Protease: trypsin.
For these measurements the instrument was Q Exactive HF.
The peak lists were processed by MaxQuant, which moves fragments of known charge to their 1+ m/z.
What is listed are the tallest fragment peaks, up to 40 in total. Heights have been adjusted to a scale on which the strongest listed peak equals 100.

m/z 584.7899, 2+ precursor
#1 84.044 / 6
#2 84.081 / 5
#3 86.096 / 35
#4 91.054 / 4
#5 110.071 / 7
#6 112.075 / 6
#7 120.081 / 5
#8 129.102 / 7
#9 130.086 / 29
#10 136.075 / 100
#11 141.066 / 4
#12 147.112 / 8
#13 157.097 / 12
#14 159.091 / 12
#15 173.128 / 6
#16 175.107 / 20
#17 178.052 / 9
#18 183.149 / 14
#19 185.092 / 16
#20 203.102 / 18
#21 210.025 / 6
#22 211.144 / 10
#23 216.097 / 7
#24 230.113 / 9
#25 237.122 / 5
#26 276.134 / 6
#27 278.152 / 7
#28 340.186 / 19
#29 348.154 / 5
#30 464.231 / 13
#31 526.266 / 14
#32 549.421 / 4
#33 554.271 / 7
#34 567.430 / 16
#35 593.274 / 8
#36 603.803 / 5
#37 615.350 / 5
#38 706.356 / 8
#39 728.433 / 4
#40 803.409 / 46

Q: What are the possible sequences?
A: TTYPIEWMK (0.99)

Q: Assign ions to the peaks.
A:
147.11 → y1
278.15 → y2
464.23 → y3
593.27 → y4
706.36 → y5
803.41 → y6
203.10 → b2
129.10 → y1-H2O
130.09 → y1-NH3
185.09 → b2-H2O
348.15 → b3-H2O
175.11 → a2
183.15 → internal PI-CO
211.14 → internal PI
340.19 → internal PIE
526.27 → internal PIEW
84.04 → Imm-E-H2O
84.08 → Imm-K-NH3
86.10 → Imm-L/I
136.08 → Imm-Y
159.09 → Imm-W

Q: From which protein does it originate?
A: Immunoglobulin heavy variable 1-47 (Ighv1-47, A0A0A6YY41), residues 49 to 57 (other genes whose proteins hold it: 7).

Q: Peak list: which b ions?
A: b2.

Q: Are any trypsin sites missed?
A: Missed sites: 0.

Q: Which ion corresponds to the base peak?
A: That's Imm-Y at m/z 136.075, in other words the immonium ion of tyrosine.